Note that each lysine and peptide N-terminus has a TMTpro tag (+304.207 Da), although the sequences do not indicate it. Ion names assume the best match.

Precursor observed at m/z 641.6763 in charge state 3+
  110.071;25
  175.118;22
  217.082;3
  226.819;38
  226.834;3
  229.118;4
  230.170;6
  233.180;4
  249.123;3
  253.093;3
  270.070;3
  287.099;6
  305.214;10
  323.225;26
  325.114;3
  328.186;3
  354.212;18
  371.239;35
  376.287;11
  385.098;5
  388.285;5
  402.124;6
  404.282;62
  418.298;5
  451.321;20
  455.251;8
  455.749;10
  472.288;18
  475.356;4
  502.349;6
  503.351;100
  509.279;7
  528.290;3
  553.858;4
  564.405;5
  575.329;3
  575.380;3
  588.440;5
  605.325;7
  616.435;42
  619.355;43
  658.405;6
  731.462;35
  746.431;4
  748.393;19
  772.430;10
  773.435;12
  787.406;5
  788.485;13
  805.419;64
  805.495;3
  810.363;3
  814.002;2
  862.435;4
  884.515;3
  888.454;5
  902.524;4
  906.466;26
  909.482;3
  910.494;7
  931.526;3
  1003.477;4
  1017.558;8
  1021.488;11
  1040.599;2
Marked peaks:
  175.118 y1
  371.239 y3
  472.288 y4
  619.355 y5
  748.393 y6
  805.419 y7
  906.466 y8
  1021.488 y9
  404.282 b1
  503.351 b2
  616.435 b3
  731.462 b4
  788.485 b5
  902.524 b6
  1017.558 b7
  354.212 y3-17
  787.406 y7-18
  888.454 y8-18
  1003.477 y9-18
  884.515 b6-18
  376.287 a1
  475.356 a2
  588.440 a3
  217.082 internal-DT
  229.118 internal-ID
  249.123 internal-FT
  287.099 internal-DGN
  328.186 internal-VID
  402.124 internal-DGND
  305.214 cleaved tag
Best candidate: VVIDGNDTGEFTPVR (near certain, 99%)
PTMs: only the fixed ones | Monoisotopic mass: 1922.0070 Da | Precursor error: +0.0 ppm | Organism: Bdellovibrio bacteriovorus | Observed mass: 1922.007 Da | Order not fixed by the main ion series: P13-V14

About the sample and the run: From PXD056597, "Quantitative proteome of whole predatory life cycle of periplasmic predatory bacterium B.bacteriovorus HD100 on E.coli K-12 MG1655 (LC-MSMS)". Sample source (organism): Bdellovibrio bacteriovorus HD100. The study measures the proteome of the predatory bacterium Bdellovibrio bacteriovorus HD100 across its whole predatory life cycle on Escherichia coli K-12 MG1655 prey, sampling from 15 min to 7 h after mixing, plus attack-phase predator and prey-only controls. Each biological replicate (five in total) was TMTpro 18-plex labelled with a pooled reference, then fractionated at high pH before LC-MS/MS. Experimental condition: strain: HD100 and K-12 MG1655; material: cell pellet; genotype: wild type; medium: Ca/HEPES buffer. Digestion enzyme: trypsin. MS instrument: Orbitrap Fusion Lumos.